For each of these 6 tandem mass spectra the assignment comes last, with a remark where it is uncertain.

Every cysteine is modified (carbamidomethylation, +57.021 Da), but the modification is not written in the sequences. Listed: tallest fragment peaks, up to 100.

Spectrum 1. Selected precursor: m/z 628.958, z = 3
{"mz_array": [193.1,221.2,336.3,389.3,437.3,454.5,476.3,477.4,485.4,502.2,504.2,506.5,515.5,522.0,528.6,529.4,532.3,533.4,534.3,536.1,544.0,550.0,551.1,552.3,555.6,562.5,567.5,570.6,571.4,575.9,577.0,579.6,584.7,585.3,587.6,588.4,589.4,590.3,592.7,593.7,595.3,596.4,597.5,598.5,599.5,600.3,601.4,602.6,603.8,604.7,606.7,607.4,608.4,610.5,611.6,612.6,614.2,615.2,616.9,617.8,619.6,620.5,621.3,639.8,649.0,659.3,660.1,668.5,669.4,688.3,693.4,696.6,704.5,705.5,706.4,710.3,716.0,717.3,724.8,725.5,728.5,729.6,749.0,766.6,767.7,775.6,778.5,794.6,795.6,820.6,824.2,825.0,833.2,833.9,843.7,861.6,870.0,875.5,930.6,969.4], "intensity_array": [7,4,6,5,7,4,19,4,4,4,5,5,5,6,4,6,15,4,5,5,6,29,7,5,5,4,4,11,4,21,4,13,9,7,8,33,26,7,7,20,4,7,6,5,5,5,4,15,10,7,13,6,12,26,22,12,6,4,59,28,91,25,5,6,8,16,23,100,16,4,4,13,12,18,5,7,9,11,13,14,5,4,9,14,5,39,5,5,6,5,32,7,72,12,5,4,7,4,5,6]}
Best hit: unidentified

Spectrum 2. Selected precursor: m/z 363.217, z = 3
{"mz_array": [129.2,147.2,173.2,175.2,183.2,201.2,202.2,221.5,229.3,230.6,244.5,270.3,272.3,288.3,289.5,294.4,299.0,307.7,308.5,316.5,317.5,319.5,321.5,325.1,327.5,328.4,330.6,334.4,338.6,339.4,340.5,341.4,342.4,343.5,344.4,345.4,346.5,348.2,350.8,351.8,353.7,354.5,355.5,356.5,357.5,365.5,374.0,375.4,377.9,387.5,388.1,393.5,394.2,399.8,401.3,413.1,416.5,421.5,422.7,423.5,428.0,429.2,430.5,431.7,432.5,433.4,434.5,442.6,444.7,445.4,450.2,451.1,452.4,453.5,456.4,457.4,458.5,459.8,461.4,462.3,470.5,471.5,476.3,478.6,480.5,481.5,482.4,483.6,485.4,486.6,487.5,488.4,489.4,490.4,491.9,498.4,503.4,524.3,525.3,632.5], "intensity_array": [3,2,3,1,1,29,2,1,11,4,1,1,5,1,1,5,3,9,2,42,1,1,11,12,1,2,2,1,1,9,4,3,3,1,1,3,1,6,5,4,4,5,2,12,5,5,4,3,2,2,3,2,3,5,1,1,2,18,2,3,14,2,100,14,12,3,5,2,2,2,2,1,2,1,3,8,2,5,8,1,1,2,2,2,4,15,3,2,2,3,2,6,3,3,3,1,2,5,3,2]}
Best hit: DILDKKVEK [moderate]
Interpreted peaks: 147.2 [y1+], 201.2 [a2+], 229.3 [b4++ or b2+], 307.7 [y5-NH3++ or y5-H2O++], 316.5 [y5++], 375.4 [y3+], 430.5 [y7++], 457.4 [b4+], 458.5 [b4+ iso1]

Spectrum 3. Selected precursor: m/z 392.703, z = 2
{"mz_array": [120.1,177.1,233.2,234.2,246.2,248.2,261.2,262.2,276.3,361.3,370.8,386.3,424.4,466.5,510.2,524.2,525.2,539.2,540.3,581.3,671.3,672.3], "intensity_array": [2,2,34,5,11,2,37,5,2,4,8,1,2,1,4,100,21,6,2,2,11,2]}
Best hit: unassigned

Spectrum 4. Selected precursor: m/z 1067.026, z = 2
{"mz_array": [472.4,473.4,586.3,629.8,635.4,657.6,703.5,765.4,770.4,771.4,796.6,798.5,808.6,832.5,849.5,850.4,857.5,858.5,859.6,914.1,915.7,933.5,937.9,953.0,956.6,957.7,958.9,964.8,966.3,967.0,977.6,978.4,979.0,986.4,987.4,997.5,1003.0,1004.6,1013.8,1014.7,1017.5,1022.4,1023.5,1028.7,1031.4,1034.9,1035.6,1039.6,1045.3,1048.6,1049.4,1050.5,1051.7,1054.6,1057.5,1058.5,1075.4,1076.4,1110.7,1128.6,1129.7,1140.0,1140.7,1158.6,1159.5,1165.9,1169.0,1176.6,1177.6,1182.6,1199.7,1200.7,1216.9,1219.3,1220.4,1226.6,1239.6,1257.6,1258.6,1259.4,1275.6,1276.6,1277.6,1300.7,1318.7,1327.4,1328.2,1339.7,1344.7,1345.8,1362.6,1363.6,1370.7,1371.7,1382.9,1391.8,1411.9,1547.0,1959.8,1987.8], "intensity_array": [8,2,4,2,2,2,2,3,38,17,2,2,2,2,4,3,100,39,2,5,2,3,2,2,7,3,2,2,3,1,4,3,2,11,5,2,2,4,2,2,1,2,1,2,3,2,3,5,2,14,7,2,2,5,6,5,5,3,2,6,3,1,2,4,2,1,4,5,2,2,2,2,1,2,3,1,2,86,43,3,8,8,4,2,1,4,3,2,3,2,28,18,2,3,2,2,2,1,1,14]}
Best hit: not identified

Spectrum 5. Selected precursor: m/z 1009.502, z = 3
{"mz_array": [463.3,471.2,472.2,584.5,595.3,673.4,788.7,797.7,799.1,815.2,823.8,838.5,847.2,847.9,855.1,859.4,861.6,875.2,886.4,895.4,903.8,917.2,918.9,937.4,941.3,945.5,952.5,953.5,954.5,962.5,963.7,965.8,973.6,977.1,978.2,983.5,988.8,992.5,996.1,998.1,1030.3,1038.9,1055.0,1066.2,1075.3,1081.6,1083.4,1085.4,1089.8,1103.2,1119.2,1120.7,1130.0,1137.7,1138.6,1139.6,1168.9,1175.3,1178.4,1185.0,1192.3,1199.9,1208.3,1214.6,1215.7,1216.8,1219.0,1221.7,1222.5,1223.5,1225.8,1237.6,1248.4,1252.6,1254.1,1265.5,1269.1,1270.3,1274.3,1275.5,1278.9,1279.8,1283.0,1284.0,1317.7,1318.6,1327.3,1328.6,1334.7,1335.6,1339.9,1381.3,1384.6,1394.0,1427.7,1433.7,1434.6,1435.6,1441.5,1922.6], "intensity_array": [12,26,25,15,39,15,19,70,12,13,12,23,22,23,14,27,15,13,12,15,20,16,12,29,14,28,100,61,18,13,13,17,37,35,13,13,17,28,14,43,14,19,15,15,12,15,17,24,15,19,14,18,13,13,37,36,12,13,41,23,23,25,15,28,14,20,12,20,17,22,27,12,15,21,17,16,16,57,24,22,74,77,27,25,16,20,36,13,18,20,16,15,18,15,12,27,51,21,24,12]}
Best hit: none found

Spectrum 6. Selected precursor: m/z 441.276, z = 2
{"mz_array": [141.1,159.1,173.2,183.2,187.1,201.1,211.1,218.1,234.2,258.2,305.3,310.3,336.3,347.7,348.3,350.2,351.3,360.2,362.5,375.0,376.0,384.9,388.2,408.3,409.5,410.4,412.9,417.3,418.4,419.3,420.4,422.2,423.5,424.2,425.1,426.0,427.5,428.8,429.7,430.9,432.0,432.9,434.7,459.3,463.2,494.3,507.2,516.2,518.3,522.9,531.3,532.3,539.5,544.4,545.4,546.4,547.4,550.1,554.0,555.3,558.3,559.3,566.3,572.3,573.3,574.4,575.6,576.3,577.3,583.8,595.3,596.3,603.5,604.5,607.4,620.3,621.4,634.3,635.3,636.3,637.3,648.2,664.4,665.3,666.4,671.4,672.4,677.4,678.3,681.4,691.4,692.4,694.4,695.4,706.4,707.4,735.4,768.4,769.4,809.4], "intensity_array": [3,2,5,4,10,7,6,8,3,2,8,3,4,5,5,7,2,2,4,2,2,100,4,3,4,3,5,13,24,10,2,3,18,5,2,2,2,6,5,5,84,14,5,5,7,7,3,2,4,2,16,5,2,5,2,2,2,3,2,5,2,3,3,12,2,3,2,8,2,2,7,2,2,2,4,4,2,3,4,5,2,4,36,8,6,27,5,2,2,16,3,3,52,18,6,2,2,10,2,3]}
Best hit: LPPDLKAK [moderate]
Interpreted peaks: 183.2 [a2+], 201.1 [y2-NH3+], 211.1 [b2+], 218.1 [y2+], 384.9 [y7++], 432.0 [p-H2O++], 518.3 [b5-H2O+], 574.4 [y5+], 664.4 [b6+], 665.3 [b6+ iso1], 671.4 [y6+], 672.4 [y6+ iso1], 735.4 [b7+], 768.4 [y7+], 769.4 [y7+ iso1]

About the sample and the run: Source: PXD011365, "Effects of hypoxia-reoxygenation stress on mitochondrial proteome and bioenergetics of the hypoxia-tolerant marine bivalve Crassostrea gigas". organism=Magallana gigas. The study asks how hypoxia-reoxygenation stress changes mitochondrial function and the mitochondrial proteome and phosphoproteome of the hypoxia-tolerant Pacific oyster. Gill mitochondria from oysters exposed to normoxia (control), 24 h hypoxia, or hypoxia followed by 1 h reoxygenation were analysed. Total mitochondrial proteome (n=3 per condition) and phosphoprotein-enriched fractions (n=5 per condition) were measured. Enzymatic digestion was performed using trypsin. Low-resolution MS/MS; allow 0.5 m/z on fragment masses.